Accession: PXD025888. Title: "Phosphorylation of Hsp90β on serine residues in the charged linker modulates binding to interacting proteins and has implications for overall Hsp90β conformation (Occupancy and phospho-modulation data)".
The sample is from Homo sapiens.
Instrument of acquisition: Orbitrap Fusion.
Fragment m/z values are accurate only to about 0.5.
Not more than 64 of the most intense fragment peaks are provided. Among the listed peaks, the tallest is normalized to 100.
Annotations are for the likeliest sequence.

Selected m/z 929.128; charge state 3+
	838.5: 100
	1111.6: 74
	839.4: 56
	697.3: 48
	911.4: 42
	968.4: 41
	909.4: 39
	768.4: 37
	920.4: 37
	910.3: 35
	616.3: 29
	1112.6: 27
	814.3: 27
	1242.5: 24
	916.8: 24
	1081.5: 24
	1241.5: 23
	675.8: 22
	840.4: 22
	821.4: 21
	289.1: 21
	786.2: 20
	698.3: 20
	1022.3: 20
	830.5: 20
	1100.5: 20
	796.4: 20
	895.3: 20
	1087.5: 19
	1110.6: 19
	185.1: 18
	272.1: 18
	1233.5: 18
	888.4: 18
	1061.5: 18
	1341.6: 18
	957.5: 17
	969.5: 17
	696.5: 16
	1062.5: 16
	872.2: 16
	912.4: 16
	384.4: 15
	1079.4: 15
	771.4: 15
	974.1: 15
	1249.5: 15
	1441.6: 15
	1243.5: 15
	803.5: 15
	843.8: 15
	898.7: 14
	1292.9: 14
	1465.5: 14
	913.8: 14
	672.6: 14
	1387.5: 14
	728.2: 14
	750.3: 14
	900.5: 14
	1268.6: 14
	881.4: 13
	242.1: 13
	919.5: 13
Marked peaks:
185.1,y1+
242.1,y2+
697.3,y7+
698.3,y7+ 13C
750.3,y8-H2O+
768.4,y8+
786.2,y16++
803.5,y23+++ or b7-H2O+
821.4,b7+
839.4,y9+
840.4,y9+ 13C
843.8,b15-H2O++
900.5,b16-H2O++
909.4,b16++
968.4,y10+
969.5,y10+ 13C
974.1,b17++ or y19-H2O++
1061.5,b9-H2O+
1079.4,b9+
1081.5,y11+
1111.6,y21++
1268.6,y24++
1441.6,y15+
Best candidate: K[Label:13C(6)15N(2)]IQQGEEEEK[Label:13C(6)15N(2)]ESSGEIEAAPVTGTGR[Label:13C(6)15N(4)]
Confidence: 0.99
Mods: a heavy SILAC label on K1, a heavy SILAC label on K10 and a heavy SILAC label on R26
Matched intensity: 40%
Bonds covered: 13 of 25
Neutral mass: 2784.362 Da
Residues whose order the peaks leave open: K1-I2, Q3-G5, S12-E15, P20-T24